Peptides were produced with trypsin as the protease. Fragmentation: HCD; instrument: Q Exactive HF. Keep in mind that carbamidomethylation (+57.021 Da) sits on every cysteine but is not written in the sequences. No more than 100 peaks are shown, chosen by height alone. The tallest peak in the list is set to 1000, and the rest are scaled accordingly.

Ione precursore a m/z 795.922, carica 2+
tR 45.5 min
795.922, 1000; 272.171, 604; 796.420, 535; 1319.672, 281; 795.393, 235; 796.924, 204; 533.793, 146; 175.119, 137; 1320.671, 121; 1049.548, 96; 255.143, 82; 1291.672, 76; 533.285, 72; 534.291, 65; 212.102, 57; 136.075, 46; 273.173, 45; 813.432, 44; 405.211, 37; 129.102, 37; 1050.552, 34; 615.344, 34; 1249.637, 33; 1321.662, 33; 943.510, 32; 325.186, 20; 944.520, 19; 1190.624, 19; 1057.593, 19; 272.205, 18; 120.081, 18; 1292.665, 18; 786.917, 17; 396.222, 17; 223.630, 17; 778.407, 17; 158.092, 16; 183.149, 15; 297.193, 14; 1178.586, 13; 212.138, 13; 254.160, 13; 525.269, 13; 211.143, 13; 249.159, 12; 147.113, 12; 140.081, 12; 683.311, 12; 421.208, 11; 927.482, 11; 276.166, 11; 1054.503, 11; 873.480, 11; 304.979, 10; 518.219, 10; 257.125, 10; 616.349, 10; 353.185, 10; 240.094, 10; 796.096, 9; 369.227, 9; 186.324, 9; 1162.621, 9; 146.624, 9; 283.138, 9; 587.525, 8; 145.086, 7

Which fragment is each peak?
158.092 is y1-NH3, 175.119 is y1, 183.149 is int PL-CO, 211.143 is int PL, 212.102 is b3, 254.160 is y2-H2O, 255.143 is y2-NH3, 272.171 is y2, 273.173 is y2 iso1, 297.193 is a4, 325.186 is b4, 396.222 is b5, 525.269 is b6, 533.793 is y9^2+, 534.291 is y9^2+ iso1, 786.917 is precursor-H2O^2+, 795.922 is precursor^2+, 796.420 is precursor^2+ iso1, 796.924 is precursor^2+ iso2, 813.432 is y7, 1049.548 is y9-NH3, 1050.552 is y9-NH3 iso1, 1178.586 is y10-NH3, 1190.624 is b12, 1249.637 is y11-NH3, 1291.672 is a13, 1292.665 is a13 iso1, 1319.672 is b13, 1320.671 is b13 iso1

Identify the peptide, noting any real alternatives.
GGPLAEPRPLMAEPR
Est. probability: 99%

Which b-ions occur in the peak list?
b3, b4, b5, b6, b12 and b13.

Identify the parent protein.
Cleavage stimulation factor subunit 2 (Cstf2, Q8BIQ5), residues 377 to 391.

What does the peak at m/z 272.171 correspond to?
The ion observed at m/z 272.171 is y2. It represents the last 2 residues (PR), charge 1+.

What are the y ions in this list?
y1, y2, y7 and y9.